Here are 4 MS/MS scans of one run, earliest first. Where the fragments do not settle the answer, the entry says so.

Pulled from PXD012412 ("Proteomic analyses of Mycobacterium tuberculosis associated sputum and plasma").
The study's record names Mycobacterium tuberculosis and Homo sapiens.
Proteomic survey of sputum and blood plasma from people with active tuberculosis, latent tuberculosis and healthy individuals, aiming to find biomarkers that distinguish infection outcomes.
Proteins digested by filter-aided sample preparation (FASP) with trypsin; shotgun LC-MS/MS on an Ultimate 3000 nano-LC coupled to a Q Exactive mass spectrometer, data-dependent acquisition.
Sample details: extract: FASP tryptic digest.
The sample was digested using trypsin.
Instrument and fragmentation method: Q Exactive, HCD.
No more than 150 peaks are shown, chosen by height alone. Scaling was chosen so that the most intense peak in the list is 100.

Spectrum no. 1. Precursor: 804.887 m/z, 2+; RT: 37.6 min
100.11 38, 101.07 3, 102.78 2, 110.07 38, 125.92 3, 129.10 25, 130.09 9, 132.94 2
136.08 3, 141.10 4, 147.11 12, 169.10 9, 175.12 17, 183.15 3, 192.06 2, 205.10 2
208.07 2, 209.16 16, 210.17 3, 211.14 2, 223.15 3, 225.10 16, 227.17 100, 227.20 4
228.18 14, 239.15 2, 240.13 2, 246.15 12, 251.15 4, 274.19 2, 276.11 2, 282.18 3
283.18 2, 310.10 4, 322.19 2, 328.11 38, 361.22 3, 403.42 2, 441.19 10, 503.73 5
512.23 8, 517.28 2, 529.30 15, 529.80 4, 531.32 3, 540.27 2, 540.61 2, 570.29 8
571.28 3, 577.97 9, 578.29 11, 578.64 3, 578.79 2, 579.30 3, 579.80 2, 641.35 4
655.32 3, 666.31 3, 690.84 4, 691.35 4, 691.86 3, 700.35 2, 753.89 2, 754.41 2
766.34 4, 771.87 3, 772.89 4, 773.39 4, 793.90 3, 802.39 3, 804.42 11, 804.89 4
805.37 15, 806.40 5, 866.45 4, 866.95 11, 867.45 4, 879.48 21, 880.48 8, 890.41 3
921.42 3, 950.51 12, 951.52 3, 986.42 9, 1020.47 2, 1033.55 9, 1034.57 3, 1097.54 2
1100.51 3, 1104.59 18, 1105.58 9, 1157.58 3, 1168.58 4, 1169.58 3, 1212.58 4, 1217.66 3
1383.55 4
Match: SCHLAM[Oxidation]APNHAVVSR
Reliability: high, 98%
Intensity explained: 30% | Protein match: Lactotransferrin (LTF, P02788)
Annotation: b3 = 328.11; Imm-H = 110.07; y8 = 879.48; y11-CH4SO = 1104.59; y1 = 175.12; y9 = 950.51; b4 = 441.19; y10-CH4SO = 1033.55; b5 = 512.23; y8 isotope = 880.48; y11 = 1168.58; parent-CH4SO++ = 772.89; parent++ = 804.89; b3-H2O = 310.10; parent-CH4SO++ isotope = 773.39; y12++ = 641.35; y5 = 531.32; y9 isotope = 951.52; y3 = 361.22; y11 isotope = 1169.58; y10 = 1097.54; y10-H2O++ = 540.27; internal HLA = 322.19

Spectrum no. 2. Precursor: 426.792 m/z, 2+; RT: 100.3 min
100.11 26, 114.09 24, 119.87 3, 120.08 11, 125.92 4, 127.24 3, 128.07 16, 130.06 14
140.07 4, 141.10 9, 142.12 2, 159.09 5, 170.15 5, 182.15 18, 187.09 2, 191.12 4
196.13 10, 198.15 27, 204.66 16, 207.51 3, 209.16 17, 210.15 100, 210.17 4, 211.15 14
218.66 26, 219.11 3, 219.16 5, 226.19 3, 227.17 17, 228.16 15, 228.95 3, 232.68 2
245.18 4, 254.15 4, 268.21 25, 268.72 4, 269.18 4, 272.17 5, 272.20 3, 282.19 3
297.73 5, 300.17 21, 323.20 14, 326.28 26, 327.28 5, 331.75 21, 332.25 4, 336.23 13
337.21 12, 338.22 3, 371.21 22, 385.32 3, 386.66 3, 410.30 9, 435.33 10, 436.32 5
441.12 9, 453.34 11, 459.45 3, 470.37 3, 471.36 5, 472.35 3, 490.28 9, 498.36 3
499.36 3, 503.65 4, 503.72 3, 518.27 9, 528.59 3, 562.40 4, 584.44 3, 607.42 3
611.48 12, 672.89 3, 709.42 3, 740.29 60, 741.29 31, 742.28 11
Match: unidentified

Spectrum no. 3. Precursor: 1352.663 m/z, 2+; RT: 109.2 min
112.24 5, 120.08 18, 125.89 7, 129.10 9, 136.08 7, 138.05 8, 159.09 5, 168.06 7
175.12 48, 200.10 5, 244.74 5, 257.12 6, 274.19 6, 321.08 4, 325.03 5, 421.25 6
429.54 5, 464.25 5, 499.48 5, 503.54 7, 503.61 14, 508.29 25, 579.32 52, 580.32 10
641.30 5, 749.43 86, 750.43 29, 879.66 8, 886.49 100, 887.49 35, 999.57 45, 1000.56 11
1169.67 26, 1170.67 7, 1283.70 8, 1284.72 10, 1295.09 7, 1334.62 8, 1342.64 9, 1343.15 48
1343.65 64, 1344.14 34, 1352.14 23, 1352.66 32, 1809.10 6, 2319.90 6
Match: QAGVCFGDSGSPLVCNGLIHGIASFVR
Reliability: fairly high, 90%
Intensity explained: 62% | Protein match: Neutrophil elastase (ELANE, P08246)
Annotation: y8 = 886.49; y7 = 749.43; y5 = 579.32; y1 = 175.12; y9 = 999.57; y8 isotope = 887.49; parent++ = 1352.66; y7 isotope = 750.43; y11 = 1169.67; y4 = 508.29; Imm-F = 120.08; y12 isotope = 1284.72; y12 = 1283.70; y11 isotope = 1170.67; y2 = 274.19; y3 = 421.25; b3 = 257.12; b2 = 200.10

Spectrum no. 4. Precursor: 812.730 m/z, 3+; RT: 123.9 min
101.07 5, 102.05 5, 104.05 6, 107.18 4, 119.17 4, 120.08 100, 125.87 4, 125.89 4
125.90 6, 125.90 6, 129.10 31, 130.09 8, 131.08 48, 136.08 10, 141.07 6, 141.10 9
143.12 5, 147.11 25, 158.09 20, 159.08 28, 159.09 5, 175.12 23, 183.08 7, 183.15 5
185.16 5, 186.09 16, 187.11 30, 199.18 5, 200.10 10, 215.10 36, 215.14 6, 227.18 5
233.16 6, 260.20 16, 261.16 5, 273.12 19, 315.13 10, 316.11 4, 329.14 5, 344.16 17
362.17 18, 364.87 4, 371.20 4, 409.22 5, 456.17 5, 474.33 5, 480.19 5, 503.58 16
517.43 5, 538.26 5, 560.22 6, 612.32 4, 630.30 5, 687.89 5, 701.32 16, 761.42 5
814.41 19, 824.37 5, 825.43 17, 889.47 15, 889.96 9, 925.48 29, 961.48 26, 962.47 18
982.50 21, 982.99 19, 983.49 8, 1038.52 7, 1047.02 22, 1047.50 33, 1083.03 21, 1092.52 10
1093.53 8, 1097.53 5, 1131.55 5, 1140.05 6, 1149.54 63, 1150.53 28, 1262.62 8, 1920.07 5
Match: SANAEDAQEFSDVERAIETLIK
Reliability: fairly high, 90%
Intensity explained: 38% | Protein match: Protein S100-A14 (S100A14, Q9HCY8)
Annotation: Imm-F = 120.08; a2 = 131.08; y1-H2O = 129.10; b2 = 159.08; y1 = 147.11; y18++ = 1047.02; y17++ = 982.50; b3 = 273.12; y14++ = 825.43; b4 = 344.16; y2 = 260.20; y15++ = 889.47; internal NAE = 315.13; y15++ isotope = 889.96; y1-NH3 = 130.09; b2-H2O = 141.07; y4 = 474.33; b5-NH3 = 456.17; Imm-E = 102.05; Imm-Q = 101.07; internal AQE = 329.14; internal AED = 316.11